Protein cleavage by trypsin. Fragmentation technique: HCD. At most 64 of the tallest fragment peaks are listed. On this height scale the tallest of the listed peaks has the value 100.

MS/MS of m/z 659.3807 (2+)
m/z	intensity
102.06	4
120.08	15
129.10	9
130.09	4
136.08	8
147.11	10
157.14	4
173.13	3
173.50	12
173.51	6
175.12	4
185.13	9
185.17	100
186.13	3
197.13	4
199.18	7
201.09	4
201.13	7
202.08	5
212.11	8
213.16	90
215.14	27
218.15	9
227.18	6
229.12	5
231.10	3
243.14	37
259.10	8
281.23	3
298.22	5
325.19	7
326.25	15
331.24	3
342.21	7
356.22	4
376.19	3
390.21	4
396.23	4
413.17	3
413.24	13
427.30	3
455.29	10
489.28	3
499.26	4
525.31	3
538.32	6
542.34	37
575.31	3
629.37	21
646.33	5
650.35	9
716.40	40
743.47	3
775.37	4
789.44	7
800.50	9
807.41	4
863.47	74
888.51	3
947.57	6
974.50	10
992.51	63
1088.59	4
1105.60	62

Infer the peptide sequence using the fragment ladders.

The precursor at m/z 659.3807 with charge 2+ has a neutral mass of 1316.747 Da.

y ladder as read from the C-terminus, with water plus a proton (19.018) as the base:
y1 147.11: +128.09 = K
y2 218.15: +71.04 = A
y3 331.24: +113.09 = L/I
y5 542.34: +211.10 = possibly N + P (order not shown)
y6 629.37: +87.03 = S
y7 716.40: +87.03 = S
y8 863.47: +147.07 = F
y9 992.51: +129.04 = E
y10 1105.60: +113.09 = L/I
From the last y ion up to MH+: 212.15 = possibly L/I + V (order not shown)

b fragments, read from the N-terminus, starting with one proton (1.007):
b2 213.16: +212.15 = possibly L/I + V (order not shown)
b3 326.25: +113.09 = L/I
b4 455.29: +129.04 = E

That gives {212.15}LEFSS{211.10}LAK; these steps do not settle the rest. Each L may be isoleucine.

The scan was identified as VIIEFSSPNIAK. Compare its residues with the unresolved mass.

212.15: VI, 212.152 by calculation
211.10: PN, 211.096 by calculation
Calculated mass 1316.734 Da; observed 1316.747 Da.

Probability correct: 99%
Peaks accounted for: y1 +K = 147.11 | y2 +A = 218.15 | y3 +I = 331.24 | y5 +PN = 542.34 | y6 +S = 629.37 | y7 +S = 716.40 | y8 +F = 863.47 | y9 +E = 992.51 | y10 +I = 1105.60 | b2 +VI = 213.16 | b3 +I = 326.25 | b4 +E = 455.29 | y1-H2O = 129.10 | y1-NH3 = 130.09 | y2-NH3 = 201.13 | y5-NH3 = 525.31 | y9-H2O = 974.50 | a2 = 185.17 | a4 = 427.30 | IA-CO internal = 157.14 | IA internal = 185.13 | II-CO internal = 199.18 | PN internal = 212.11 | IE-CO internal = 215.14 | II internal = 227.18 | IE internal = 243.14 | PNI internal = 325.19 | IIE internal = 356.22 | IEF internal = 390.21 | PNIA internal = 396.23 | E immonium = 102.06 | F immonium = 120.08